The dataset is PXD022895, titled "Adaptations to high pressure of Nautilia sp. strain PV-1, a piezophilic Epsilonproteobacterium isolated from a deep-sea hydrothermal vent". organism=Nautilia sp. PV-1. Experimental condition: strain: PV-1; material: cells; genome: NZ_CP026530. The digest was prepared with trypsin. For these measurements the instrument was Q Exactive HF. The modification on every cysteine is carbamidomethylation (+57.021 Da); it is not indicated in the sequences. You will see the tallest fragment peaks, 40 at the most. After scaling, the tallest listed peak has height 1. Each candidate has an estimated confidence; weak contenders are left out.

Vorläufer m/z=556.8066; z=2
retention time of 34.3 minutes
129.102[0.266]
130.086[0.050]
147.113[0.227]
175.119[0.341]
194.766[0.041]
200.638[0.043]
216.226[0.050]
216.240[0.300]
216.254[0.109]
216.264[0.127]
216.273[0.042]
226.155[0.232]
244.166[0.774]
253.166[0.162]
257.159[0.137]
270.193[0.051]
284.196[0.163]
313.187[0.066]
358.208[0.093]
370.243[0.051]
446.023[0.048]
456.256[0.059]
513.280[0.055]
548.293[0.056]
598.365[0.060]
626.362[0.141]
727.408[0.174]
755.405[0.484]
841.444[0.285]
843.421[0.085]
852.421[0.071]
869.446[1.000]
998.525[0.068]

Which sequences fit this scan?
LRGEGLENPK [99%]

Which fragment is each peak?
147.113 [y1]; 244.166 [y2]; 358.208 [y3]; 843.421 [y8]; 270.193 [b2]; 456.256 [b4]; 513.280 [b5]; 626.362 [b6]; 755.405 [b7]; 869.446 [b8]; 129.102 [y1-H2O]; 130.086 [y1-NH3]; 226.155 [y2-H2O]; 253.166 [b2-NH3]; 852.421 [b8-NH3]; 598.365 [a6]; 727.408 [a7]; 548.293 [prec-NH3++]

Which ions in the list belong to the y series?
y1, y2, y3 and y8.

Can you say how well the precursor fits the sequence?
We calculate m/z 556.8066, so the error is +0.1 ppm.